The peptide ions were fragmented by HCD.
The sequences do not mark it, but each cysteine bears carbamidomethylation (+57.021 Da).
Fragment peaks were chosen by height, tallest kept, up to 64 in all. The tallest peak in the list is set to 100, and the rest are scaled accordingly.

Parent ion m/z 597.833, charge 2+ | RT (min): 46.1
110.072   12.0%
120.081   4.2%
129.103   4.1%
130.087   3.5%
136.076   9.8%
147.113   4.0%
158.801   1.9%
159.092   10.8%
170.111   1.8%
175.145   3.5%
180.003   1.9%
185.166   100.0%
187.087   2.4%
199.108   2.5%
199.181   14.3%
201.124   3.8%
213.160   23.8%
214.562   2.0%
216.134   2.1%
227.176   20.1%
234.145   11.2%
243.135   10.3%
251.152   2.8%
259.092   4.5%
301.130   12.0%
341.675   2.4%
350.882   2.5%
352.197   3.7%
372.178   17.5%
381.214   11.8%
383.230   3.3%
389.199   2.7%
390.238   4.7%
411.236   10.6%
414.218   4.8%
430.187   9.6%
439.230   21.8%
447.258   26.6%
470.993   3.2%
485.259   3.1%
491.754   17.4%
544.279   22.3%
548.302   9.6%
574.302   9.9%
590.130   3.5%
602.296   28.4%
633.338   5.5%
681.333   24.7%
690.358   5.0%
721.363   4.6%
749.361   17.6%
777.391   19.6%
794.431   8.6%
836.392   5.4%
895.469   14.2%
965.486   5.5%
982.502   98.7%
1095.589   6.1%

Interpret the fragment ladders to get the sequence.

In neutral form, the 2+ precursor at m/z 597.833 has a mass of 1193.651 Da.

The y series goes from the C-terminus, and its starting value is water plus a proton (19.018):
y1 147.113: +128.095 = K
y2 234.145: +87.032 = S
y3 381.214: +147.069 = F
y4 544.279: +163.065 = Y
y5 681.333: +137.054 = H
y7 895.469: +214.136 = possibly L/I + T (order not shown)
y8 982.502: +87.033 = S
y9 1095.589: +113.087 = L/I
Last y -> MH+ (whole peptide): 99.07 = V

That gives VLS<214.136>HYFSK; these steps do not settle the rest. Read L as L or I.

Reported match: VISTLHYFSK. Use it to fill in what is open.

TL weighs 214.132, for the gap of 214.136.
Its calculated mass is 1193.644 Da, and the precursor gives 1193.651.

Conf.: 99%
Assignments:
mz,ion
110.07,Imm-H
120.08,Imm-F
129.10,y1-H2O
130.09,y1-NH3
136.08,Imm-Y
147.11,y1
185.17,a2
201.12,int IS
213.16,b2
216.13,y2-H2O
234.15,y2
251.15,int LH
301.13,int HY
352.20,int TLH
381.21,y3
383.23,b4-H2O
389.20,y6-NH3++
414.22,int LHY
439.23,y7-H2O++
491.75,y8++
544.28,y4
548.30,y9++
681.33,y5
777.39,y6-NH3
895.47,y7
982.50,y8
1095.59,y9